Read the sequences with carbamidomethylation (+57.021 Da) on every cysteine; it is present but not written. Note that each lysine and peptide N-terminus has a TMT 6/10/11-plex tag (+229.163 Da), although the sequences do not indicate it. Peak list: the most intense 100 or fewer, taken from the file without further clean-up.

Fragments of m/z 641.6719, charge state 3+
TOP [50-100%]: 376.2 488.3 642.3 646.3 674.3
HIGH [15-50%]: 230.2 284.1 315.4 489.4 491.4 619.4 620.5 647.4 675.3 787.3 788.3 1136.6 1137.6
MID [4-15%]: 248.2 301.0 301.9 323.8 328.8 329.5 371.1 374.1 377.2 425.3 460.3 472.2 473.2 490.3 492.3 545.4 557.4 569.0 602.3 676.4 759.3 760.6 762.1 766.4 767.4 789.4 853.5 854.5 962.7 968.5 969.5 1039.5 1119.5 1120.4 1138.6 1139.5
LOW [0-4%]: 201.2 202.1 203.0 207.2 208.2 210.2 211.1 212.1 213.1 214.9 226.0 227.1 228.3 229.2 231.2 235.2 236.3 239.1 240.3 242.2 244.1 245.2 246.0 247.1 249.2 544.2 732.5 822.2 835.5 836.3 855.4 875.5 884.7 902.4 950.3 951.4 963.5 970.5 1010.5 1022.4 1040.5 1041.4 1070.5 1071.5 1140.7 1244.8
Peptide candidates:
1. GSNWIPADSFQDK, 0.99
Mods: only the fixed ones
Calculated monoisotopic mass: 1921.9940 Da
Precursor mass error: -0.1 ppm
Explained intensity: 59%
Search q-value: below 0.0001
From protein: Beta-mannosidase (Manba, Q8K2I4)
Precursor neutral mass: 1921.994 Da
Order not fixed by the main ion series: G1-S2
Fragment assignments: 674.3 b(4), 488.3 b(3), 646.3 a(4), 376.2 y(1), 675.3 b(4) 13C, 491.4 y(2), 787.3 b(5), 1136.6 y(8), 619.4 y(3), 1137.6 y(8) 13C, 489.4 b(3) 13C, 853.5 y(5), 377.2 y(1) 13C, 968.5 y(6), 766.4 y(4), 460.3 a(3), 473.2 y(2)-H2O, 602.3 y(3)-NH3, 854.5 y(5) 13C, 569.0 y(8)^2, 492.3 y(2) 13C, 969.5 y(6) 13C, 374.1 b(2), 1039.5 y(7), 1119.5 y(8)-NH3, 767.4 y(4) 13C, 1120.4 y(8)-NH3 13C, 1040.5 y(7) 13C, 1070.5 b(8), 835.5 y(5)-H2O

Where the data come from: Species sampled: Mus musculus. The digest was prepared with trypsin. Acquisition was done on Orbitrap Eclipse. Fragment tolerance: 0.5 m/z.